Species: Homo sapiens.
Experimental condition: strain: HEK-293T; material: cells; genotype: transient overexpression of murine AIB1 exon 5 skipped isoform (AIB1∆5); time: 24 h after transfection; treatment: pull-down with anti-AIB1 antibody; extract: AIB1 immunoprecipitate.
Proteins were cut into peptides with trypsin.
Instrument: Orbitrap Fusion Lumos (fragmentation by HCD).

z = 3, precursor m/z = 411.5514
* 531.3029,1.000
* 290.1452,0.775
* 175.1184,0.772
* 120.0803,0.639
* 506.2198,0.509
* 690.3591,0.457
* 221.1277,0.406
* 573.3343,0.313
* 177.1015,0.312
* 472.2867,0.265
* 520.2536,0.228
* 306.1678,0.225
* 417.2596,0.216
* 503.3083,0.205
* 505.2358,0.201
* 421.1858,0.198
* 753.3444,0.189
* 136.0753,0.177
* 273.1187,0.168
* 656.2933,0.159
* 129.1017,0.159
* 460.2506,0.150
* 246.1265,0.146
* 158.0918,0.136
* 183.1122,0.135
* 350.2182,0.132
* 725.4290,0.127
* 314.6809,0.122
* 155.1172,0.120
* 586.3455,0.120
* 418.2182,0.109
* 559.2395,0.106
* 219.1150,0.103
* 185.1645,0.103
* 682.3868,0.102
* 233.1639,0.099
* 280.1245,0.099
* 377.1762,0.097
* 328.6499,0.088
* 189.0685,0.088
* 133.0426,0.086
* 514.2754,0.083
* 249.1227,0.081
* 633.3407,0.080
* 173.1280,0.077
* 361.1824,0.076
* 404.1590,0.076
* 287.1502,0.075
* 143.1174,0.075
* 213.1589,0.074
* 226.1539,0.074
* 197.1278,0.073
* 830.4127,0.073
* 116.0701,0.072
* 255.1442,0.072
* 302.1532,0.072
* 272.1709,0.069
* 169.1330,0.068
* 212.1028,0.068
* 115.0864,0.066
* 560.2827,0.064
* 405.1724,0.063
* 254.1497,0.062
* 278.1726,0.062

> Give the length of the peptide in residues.
10 amino acid residues.

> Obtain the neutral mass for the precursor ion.
By the relation M = (m/z − 1.00728) × 3, M is 1231.632 Da.

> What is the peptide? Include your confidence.
1. LFRNPVTN(deam)DR (99%)

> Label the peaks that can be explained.
531.3029 → b4
290.1452 → y2
175.1184 → y1
120.0803 → F immonium
506.2198 → y4
306.1678 → b5-NH3++
417.2596 → b3
503.3083 → a4
273.1187 → y2-NH3
158.0918 → y1-NH3
314.6809 → b5++
418.2182 → internal FRN
233.1639 → a2
514.2754 → b4-NH3
197.1278 → internal PV
169.1330 → internal PV-CO
212.1028 → internal NP
560.2827 → y9++
405.1724 → y3

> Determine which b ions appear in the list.
b3, b4 and b5.

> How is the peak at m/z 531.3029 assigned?
m/z 531.3029 corresponds to b4, i.e. the first 4 residues (LFRN), charge 1+.

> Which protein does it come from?
Nuclear receptor coactivator 3 (NCOA3, Q9Y6Q9), residues 351 to 360.